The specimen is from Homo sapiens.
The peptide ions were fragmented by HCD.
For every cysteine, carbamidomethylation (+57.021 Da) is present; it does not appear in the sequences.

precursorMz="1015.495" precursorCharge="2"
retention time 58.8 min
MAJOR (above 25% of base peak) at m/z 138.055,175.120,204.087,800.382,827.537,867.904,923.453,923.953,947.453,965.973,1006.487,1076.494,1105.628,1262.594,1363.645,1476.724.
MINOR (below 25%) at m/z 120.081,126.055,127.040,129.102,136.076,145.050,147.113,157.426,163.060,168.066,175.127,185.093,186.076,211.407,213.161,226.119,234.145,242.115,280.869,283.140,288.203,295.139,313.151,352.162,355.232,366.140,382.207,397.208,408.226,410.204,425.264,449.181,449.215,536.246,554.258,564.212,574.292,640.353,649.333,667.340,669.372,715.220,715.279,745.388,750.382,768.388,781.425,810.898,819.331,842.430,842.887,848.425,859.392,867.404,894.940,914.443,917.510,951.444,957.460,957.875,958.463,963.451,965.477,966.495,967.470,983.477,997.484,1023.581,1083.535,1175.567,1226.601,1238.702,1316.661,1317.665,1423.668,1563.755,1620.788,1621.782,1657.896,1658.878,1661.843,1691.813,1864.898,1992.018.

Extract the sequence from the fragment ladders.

Taking the precursor at m/z 1015.495 with its charge of 2+, we get a neutral mass of 2028.975 Da.

y series, read from the C-terminus, beginning at water plus a proton (19.018):
y1 175.120: +156.102 = R
y2 288.203: +113.083 = L/I
y3 425.264: +137.061 = H
y(n) 640.353: +215.089 = possibly N + T, or Q + S (order not shown)
y(n) 800.382: +160.029 = C(+57.02)
y(n) 947.453: +147.071 = F
y(n) 1076.494: +129.041 = E
y(n) 1175.567: +99.073 = V
y(n) 1262.594: +87.027 = S
y(n) 1363.645: +101.051 = T
y(n) 1476.724: +113.079 = L/I
y(n) 1563.755: +87.031 = S
y(n) 1620.788: +57.033 = G
y(n) 1691.813: +71.025 = A
Going from the last y ion to the whole peptide (MH+): 338.17 = a gap, not read here

b series, N-terminal end first, starting from the mass of a proton (1.007):
b2 185.093: +184.086 = possibly P + S (order not shown)
b3 242.115: +57.022 = G
b5 410.204: +168.089 = possibly A + P (order not shown)
b7 554.258: +144.054 = possibly G + S (order not shown)
b8 667.340: +113.082 = L/I
b9 768.388: +101.048 = T
b(n) 1083.535: +315.147 = a gap, not read here

From b 242.115, y 1691.813 and the neutral mass: 97.06 = P

From these steps alone: [gap 184.086]GPAGSLTSVEFC[gap 215.089]HLR. L stands for leucine or isoleucine, which have the same mass.

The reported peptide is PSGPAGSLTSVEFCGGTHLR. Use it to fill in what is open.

The gap of 184.086 is PS, calculated 184.085.
The gap of 215.089 is GGT, calculated 215.091.
Whole peptide: calculated 2028.969 Da, measured 2028.975.

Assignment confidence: very strong
Explained peaks: imm F = 120.081, y(1) = 175.120, b(2) = 185.093, internal GPA = 226.119, b(3) = 242.115, internal GPAG = 283.140, y(2) = 288.203, internal SGPA = 313.151, a(5) = 382.207, b(5) = 410.204, y(3) = 425.264, b(6)-H2O = 449.215, b(7)-H2O = 536.246, b(7) = 554.258, y(6) = 640.353, b(8)-H2O = 649.333, b(8) = 667.340, b(9)-H2O = 750.382, b(9) = 768.388, y(7) = 800.382, y(15)²⁺ = 810.898, y(17)²⁺ = 894.940, y(18)-H2O²⁺ = 914.443, y(18)²⁺ = 923.453, y(18)²⁺ iso1 = 923.953, y(8) = 947.453, y(19)-NH3²⁺ = 958.463, parent-H2O²⁺ = 1006.487, y(9) = 1076.494, b(12) = 1083.535, y(10) = 1175.567, y(11) = 1262.594, y(12) = 1363.645, y(13) = 1476.724, y(14) = 1563.755, y(15) = 1620.788, y(15) iso1 = 1621.782, y(16) = 1691.813